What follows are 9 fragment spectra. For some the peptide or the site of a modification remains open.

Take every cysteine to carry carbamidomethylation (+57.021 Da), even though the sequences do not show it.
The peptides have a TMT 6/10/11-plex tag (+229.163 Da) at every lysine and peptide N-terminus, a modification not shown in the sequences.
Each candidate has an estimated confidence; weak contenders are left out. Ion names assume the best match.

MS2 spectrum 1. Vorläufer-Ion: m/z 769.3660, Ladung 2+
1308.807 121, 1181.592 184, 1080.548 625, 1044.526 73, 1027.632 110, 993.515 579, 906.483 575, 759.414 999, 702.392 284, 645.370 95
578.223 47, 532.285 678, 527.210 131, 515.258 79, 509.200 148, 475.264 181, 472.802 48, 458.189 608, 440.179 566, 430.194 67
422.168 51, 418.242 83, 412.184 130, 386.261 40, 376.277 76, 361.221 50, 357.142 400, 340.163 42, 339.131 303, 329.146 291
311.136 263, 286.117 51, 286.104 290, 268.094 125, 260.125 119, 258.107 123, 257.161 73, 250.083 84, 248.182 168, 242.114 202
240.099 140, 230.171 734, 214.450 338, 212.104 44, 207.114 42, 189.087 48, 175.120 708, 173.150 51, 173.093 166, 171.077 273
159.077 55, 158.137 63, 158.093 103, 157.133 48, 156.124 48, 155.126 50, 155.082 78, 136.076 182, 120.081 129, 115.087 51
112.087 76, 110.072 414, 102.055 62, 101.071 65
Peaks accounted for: none
Top candidate: unassigned

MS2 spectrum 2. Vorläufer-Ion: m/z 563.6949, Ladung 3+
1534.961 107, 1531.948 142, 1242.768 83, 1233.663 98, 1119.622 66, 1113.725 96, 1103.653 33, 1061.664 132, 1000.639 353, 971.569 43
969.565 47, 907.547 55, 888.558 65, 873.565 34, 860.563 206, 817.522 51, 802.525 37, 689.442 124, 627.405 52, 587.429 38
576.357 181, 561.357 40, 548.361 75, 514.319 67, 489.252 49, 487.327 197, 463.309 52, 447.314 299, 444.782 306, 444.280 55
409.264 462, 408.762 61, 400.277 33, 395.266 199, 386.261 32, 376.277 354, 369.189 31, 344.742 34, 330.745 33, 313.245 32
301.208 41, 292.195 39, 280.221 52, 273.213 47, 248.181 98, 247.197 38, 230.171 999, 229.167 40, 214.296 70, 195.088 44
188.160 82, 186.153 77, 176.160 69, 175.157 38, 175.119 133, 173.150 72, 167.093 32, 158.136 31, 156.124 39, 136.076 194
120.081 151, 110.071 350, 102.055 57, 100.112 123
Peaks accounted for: none
Top candidate: unidentified

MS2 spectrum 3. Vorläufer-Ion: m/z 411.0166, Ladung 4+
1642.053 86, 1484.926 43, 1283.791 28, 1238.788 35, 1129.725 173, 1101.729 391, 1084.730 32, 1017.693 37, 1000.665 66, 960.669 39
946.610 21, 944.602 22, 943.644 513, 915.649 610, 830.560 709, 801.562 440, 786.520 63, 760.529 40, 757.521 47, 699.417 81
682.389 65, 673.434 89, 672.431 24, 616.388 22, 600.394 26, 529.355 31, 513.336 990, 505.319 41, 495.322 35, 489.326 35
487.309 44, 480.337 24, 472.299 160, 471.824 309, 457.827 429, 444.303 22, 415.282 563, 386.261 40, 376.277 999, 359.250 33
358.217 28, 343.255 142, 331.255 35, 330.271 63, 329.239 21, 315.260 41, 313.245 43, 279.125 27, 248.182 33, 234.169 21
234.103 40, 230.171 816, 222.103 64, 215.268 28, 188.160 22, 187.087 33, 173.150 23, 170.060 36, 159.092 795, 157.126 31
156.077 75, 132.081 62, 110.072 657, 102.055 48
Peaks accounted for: 376.277 [y1 +K], 513.336 [y2 +H], 699.417 [y3 +W], 343.255 [b1 +L], 472.299 [b2 +E], 415.282 [b3(2+) +K], 471.824 [b4(2+) +L], 359.250 [y1-NH3], 495.322 [y2-H2O], 682.389 [y3-NH3], 315.260 [a1], 444.303 [a2], 801.562 [a3], 487.309 [EK internal], 600.394 [EKL internal], 102.055 [imm(E)], 110.072 [imm(H)], 159.092 [imm(W)], 230.171 [whole tag]
Top candidate: LEKLWHK
Assignment confidence: very likely, 95%
PTMs: only the fixed ones
Mass error: -0.6 ppm
Residues the ladder does not order: none

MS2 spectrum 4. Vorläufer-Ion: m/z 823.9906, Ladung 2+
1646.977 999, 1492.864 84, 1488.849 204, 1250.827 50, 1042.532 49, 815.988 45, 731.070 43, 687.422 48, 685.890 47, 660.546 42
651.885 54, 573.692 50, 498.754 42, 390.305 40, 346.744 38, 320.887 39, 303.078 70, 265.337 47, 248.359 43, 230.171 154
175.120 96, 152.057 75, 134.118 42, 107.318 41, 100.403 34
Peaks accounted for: none
Top candidate: no confident match

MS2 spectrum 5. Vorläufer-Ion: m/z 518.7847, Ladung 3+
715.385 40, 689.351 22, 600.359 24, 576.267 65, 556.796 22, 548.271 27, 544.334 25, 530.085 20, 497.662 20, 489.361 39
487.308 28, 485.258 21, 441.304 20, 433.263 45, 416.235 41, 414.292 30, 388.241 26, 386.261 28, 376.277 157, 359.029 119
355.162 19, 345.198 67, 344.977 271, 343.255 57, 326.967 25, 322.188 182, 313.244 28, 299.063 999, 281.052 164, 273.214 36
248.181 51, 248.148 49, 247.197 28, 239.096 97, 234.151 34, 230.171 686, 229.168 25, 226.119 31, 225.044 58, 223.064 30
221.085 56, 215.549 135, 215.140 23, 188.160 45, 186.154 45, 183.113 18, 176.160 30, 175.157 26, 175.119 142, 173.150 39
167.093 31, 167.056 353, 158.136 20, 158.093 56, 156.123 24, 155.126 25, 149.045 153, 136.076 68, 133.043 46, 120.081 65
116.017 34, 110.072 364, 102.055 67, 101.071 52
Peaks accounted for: none
Top candidate: unknown

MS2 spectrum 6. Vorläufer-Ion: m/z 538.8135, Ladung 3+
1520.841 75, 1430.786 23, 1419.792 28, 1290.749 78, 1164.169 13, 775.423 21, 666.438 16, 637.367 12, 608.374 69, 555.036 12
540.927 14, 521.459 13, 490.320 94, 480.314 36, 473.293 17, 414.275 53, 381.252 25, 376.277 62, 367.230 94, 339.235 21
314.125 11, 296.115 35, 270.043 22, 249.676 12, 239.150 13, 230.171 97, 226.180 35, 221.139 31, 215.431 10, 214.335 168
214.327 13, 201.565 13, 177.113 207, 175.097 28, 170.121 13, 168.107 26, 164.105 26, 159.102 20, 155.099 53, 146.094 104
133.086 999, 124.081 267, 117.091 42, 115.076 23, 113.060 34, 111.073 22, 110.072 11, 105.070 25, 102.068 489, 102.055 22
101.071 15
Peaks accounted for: none
Top candidate: none found

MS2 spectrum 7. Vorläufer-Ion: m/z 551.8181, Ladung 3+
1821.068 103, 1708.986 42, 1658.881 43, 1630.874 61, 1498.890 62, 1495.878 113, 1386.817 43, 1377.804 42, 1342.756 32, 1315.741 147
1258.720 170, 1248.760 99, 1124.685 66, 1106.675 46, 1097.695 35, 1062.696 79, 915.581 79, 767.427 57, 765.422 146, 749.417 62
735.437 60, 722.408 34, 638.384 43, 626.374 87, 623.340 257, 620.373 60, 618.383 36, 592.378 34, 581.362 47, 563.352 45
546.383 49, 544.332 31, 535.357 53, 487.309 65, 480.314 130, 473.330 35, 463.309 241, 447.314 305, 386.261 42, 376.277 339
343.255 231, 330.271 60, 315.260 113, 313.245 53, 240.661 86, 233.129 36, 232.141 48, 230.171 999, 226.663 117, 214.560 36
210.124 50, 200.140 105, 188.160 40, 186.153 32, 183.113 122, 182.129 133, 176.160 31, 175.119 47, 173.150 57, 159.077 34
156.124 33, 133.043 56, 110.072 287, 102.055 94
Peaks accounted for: none
Top candidate: no reliable match

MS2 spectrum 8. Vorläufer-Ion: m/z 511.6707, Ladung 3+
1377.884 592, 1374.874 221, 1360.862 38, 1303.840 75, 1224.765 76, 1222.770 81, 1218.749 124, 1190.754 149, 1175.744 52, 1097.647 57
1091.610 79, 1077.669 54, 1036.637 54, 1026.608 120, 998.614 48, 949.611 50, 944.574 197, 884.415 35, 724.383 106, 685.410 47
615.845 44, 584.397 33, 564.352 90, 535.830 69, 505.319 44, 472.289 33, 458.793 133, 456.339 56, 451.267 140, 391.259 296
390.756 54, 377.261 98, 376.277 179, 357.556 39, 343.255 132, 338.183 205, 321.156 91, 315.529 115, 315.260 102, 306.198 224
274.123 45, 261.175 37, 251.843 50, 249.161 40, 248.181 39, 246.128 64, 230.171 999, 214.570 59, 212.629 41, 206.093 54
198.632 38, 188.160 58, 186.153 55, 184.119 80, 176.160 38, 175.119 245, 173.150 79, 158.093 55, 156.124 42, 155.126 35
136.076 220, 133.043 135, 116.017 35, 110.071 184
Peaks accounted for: 376.277 [y1 +K], 505.319 [y2 +E], 949.611 [y4 +SK], 1077.669 [y5 +Q], 1190.754 [y6 +L], 343.255 [b1 +I], 456.339 [b2 +L], 584.397 [b3 +Q], 315.260 [a1], 230.171 [whole tag]
Top candidate: ILQSKEK
Assignment confidence: likely, 75%

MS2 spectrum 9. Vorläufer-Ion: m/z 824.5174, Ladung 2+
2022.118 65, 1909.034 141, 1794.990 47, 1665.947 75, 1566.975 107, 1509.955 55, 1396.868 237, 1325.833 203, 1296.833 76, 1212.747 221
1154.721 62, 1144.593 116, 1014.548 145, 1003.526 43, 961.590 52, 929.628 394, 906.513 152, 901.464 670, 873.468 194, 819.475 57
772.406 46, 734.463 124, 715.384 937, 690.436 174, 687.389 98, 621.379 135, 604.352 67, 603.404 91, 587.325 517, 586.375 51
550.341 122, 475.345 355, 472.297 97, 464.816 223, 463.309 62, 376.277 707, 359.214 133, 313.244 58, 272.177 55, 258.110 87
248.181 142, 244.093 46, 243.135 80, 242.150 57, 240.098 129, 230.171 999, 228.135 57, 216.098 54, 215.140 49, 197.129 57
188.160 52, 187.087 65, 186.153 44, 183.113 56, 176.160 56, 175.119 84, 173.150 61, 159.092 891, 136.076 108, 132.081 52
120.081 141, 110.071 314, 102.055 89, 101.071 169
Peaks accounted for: none
Top candidate: no confident match

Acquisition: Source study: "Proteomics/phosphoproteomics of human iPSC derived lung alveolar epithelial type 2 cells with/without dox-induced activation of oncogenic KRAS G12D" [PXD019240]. Organism(s): Homo sapiens. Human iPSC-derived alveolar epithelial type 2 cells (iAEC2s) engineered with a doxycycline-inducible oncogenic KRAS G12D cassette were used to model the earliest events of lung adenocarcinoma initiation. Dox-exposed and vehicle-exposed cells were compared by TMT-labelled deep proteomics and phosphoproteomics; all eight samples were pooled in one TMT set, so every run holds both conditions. The peptides result from digestion with trypsin. The data come from Q Exactive HF-X. Fragments with a clear isotope pattern were recalculated as singly charged ions.